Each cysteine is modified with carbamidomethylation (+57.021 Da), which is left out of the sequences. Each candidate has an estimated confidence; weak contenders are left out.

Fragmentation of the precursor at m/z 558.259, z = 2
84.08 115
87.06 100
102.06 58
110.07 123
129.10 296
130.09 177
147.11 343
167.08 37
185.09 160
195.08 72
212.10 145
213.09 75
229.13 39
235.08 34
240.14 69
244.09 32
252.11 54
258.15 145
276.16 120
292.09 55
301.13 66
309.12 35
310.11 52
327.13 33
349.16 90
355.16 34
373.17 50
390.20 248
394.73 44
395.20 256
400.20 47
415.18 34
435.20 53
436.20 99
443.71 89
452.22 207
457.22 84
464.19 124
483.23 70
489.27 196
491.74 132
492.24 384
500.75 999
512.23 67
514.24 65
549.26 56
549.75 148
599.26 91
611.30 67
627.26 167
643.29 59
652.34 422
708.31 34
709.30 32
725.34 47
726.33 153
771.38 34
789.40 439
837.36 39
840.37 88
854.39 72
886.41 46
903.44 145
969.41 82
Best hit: DPNHYVNEK (99%)
PTMs: none
Calculated mass: 1114.5043 Da
Intensity explained: 91%
Bonds covered: 8 of 8
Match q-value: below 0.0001
Measured neutral mass: 1114.503 Da
Order not fixed by the main ion series: none
What each peak is: 84.08 [Imm-K-NH3], 87.06 [Imm-N], 102.06 [Imm-E], 110.07 [Imm-H], 129.10 [y1-H2O+], 130.09 [y1-NH3+], 147.11 [y1+], 185.09 [a2+], 195.08 [b2-H2O+], 212.10 [PN internal], 213.09 [b2+], 244.09 [NE internal], 252.11 [NH internal], 258.15 [y2-H2O+], 276.16 [y2+], 301.13 [HY internal], 309.12 [b3-H2O+], 310.11 [b3-NH3+], 327.13 [b3+], 349.16 [PNH internal], 373.17 [y3-NH3+], 390.20 [y3+], 395.20 [y6++], 415.18 [NHY internal], 436.20 [a4+], 443.71 [y7-NH3++], 452.22 [y7++], 464.19 [b4+], 489.27 [y4+], 491.74 [y8-H2O++], 492.24 [y8-NH3++], 500.75 [y8++], 512.23 [PNHY internal], 514.24 [NHYV internal], 549.26 [parent-H2O++], 549.75 [parent-NH3++], 599.26 [a5+], 611.30 [PNHYV internal], 627.26 [b5+], 652.34 [y5+], 708.31 [b6-H2O+], 709.30 [b6-NH3+], 725.34 [PNHYVN internal], 726.33 [b6+], 771.38 [y6-H2O+], 789.40 [y6+], 840.37 [b7+], 886.41 [y7-NH3+], 903.44 [y7+], 969.41 [b8+]

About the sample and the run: Sample species: Prevotella intermedia ATCC 25611 = DSM 20706. Conditions of this sample: strain: ATCC 25611. The proteins were cleaved with trypsin. Mass spectrometer: Orbitrap Fusion Lumos.